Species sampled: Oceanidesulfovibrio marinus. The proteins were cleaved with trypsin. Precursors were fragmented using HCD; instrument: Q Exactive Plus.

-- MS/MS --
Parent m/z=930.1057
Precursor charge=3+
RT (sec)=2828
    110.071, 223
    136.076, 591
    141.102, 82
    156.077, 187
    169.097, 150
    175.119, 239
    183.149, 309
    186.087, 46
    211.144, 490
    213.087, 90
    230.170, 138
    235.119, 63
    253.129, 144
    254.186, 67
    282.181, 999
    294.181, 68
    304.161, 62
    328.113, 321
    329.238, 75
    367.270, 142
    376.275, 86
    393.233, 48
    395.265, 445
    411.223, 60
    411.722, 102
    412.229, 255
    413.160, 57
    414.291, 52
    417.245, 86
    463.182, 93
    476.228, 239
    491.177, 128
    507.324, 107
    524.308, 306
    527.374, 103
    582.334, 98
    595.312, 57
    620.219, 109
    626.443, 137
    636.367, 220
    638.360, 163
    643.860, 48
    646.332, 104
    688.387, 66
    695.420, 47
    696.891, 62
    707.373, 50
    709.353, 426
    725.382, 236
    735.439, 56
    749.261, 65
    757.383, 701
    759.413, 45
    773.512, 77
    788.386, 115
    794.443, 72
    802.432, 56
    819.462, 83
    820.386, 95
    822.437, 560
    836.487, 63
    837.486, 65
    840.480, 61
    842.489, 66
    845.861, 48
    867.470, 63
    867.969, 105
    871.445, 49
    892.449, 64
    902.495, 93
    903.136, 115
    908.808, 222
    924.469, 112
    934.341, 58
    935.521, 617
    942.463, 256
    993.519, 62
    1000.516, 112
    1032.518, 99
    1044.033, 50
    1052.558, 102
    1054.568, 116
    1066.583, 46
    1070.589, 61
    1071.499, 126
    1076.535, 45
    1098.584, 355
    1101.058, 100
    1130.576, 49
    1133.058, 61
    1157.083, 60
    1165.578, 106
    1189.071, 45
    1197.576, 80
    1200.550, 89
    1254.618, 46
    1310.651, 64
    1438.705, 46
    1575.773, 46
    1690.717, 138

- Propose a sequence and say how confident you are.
  (+229.16)-YMANLLYPDDYEEGQPNELER (prob. 99%)

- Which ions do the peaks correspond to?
  y1 (175.119), y2 (304.161), y3 (417.245), y6 (757.383), y8 (942.463), y9 (1071.499), y10 (1200.550), y14 (1690.717), y14++ (845.861), b1 (393.233), b3 (595.312), b4 (709.353), b5 (822.437), b6 (935.521), b7 (1098.584), a5 (794.443), a7 (1070.589), internal PDD (328.113), internal YPDD (491.177), internal PDDYE (620.219), internal PDDYEE (749.261), Imm-Y (136.076), tag ion (230.170)